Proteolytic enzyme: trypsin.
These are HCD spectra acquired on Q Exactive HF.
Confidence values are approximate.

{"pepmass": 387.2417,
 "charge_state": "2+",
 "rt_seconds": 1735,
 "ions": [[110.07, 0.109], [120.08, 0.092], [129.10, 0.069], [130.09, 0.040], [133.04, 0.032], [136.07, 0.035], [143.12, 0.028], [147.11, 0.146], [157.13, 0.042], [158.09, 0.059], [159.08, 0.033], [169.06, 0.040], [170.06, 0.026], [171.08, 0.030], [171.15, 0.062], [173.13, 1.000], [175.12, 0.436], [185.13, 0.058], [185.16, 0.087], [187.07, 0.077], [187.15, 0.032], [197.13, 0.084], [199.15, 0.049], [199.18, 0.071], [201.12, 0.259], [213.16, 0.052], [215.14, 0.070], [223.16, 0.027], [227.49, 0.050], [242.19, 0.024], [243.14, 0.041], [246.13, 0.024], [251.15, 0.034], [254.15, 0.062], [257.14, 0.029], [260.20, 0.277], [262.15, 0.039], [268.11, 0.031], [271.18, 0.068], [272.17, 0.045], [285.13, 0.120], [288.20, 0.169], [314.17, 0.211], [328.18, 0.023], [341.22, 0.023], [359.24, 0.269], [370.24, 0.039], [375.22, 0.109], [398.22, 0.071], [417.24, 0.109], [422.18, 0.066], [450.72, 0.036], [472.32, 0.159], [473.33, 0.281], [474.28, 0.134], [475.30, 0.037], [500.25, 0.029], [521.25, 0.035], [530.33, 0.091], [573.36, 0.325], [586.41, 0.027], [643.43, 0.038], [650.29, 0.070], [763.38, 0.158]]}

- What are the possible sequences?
  SLVVDLK
Assignment confidence: near certain

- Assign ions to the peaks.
  y1-H2O+ = 129.10; y1-NH3+ = 130.09; y1+ = 147.11; a2+ = 173.13; b2+ = 201.12; y2-H2O+ = 242.19; y2+ = 260.20; internal-VVD = 314.17; internal-VDL = 328.18; y3+ = 375.22; y5+ = 573.36
Probably mixed in: IFHLEVC(+57.02)SR/3 at m/z 387.53, with y1+ = 175.12; y2+ = 262.15; b3+ = 398.22; y3+ = 422.18; y4+ = 521.25; y5+ = 650.29; y6+ = 763.38